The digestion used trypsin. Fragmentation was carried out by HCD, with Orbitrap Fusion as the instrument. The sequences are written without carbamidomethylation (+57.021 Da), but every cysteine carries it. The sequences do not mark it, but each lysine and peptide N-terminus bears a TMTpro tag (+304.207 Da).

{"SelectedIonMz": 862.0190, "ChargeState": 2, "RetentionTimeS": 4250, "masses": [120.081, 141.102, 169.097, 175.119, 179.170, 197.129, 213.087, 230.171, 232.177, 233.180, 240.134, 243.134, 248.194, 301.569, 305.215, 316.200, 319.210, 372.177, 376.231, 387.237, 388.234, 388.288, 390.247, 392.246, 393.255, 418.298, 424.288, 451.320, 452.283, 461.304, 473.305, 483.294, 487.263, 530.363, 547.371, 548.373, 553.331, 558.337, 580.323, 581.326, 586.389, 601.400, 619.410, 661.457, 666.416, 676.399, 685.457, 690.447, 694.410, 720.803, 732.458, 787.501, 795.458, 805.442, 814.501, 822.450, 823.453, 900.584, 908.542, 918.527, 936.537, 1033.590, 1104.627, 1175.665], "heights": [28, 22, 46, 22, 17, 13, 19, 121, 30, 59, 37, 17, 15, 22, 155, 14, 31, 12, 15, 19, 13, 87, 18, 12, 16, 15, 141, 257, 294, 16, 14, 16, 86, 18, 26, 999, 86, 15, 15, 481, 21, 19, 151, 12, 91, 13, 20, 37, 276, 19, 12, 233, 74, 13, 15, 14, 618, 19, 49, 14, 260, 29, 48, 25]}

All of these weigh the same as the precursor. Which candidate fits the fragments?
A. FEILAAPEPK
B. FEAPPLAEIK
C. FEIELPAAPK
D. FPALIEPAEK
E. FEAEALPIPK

FEIELPAAPK, labeled C. Totals of matched b and y ions: 6 for A, 3 for B, 14 for C, 2 for D and 6 for E.

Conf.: very high
Marked peaks:
548.373,y2
823.453,b4
581.326,b2
452.283,b1
694.410,b3
936.537,b5
451.320,y1
787.501,y5
305.215,intact tag
619.410,y3
424.288,a1
666.416,a3
553.331,a2
795.458,a4
908.542,a5
1104.627,b7
169.097,int(PA)
240.134,int(PAA)
690.447,y4
1033.590,b6
120.081,imm. F
1175.665,b8
141.102,int(PA-CO)
900.584,y6
601.400,y3-H2O
530.363,y2-H2O
243.134,int(EI)
918.527,b5-H2O
805.442,b4-H2O
676.399,b3-H2O
372.177,int(EIE)